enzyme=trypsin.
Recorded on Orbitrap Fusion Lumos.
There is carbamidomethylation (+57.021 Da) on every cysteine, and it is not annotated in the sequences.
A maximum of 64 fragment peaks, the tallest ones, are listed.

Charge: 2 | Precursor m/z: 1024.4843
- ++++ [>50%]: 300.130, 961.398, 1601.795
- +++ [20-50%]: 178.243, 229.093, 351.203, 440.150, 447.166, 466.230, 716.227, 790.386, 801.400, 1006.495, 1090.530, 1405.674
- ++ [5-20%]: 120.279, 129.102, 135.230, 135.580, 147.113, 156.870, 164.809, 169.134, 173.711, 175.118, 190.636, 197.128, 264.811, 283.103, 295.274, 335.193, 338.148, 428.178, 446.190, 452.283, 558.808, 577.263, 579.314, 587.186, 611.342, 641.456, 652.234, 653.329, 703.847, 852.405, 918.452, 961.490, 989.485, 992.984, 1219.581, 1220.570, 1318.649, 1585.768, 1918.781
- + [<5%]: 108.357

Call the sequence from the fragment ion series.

With a charge of 2+, the precursor at m/z 1024.4843 amounts to 2046.954 Da as a neutral molecule.

Reading from the C-terminal end, the y series starts at water plus a proton (19.018):
y1 175.118: +156.100 = R
y2 338.148: +163.030 = M(+31.99)
y? 653.329: +315.181 = a stretch of undetermined residues
y? 790.386: +137.057 = H
y? 918.452: +128.066 = Q
y? 989.485: +71.033 = A
y? 1090.530: +101.045 = T
y? 1219.581: +129.051 = E
y? 1318.649: +99.068 = V
y? 1405.674: +87.025 = S
y? 1601.795: +196.121 = a gap that could be P + V
Remainder from the last y ion to MH+: 446.17 = a stretch of undetermined residues

b fragments, read from the N-terminus, starting with one proton (1.007):
b2 229.093: +228.086 = a gap that could be M + P, or N + N
b3 300.130: +71.037 = A
b4 447.166: +147.036 = M(+15.99)

That gives [228.086]AM[Oxidation][196.121]SVETAQH[315.181]M[Dioxidation]R; these steps do not settle the rest.

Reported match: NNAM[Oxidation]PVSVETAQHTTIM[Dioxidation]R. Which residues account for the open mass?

NN accounts for the 228.086 gap (calc. 228.086).
PV accounts for the 196.121 gap (calc. 196.121).
TTI accounts for the 315.181 gap (calc. 315.179).
Total: 2046.946 Da calculated, 2046.954 Da from the precursor.

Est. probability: 90%
Fragment annotation: int PV-CO 169.134 | y(1) 175.118 | int PV 197.128 | b(2) 229.093 | b(3)-NH3 283.103 | b(3) 300.130 | y(2) 338.148 | b(4) 447.166 | y(5) 653.329 | y(6) 790.386 | y(14)++ 801.400 | y(7) 918.452 | y(8) 989.485 | y(9) 1090.530 | y(10) 1219.581 | y(11) 1318.649 | y(12) 1405.674 | y(14) 1601.795